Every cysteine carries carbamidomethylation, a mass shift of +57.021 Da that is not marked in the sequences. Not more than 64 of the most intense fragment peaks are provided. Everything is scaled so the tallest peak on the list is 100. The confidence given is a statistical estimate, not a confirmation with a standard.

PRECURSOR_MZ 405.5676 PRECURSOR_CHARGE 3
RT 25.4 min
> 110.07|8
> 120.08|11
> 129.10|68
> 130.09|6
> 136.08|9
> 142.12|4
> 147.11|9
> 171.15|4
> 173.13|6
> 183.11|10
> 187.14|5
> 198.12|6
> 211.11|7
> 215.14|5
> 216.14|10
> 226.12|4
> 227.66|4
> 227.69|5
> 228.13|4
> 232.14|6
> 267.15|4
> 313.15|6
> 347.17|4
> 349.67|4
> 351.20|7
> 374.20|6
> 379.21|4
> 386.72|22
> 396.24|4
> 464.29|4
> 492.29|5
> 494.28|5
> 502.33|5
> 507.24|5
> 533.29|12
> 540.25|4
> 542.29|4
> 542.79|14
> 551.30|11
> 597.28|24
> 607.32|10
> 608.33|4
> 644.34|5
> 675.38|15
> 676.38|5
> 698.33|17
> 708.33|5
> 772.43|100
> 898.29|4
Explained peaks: y1+ +K at 147.11, y3+ +GF at 351.20, y4+ +I at 464.29, y6+ +PN at 675.38, y7+ +P at 772.43, y7++ at 386.72, y9++ +SK at 494.28, y10++ +N at 551.30, b2+ +LN at 228.13, y1-H2O+ at 129.10, y1-NH3+ at 130.09, y10-H2O++ at 542.29, y10-NH3++ at 542.79, b2-NH3+ at 211.11, int. SK-H2O at 198.12, int. SK at 216.14, Imm-F at 120.08
Likeliest peptide: LNSKPPNIGFK
ID confidence: 99%
PTMs: none
Calculated mass: 1213.6819 Da
Intensity explained: 59%
Backbone bonds with an ion: 7 of 10
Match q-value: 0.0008
Protein: Developmentally-regulated GTP-binding protein 1 (DRG1, Q9Y295)
Protein's organism: Homo sapiens
Observed mass: 1213.681 Da

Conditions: The biological material was derived from Homo sapiens. Protease: trypsin. These are HCD spectra acquired on Orbitrap Exploris 480.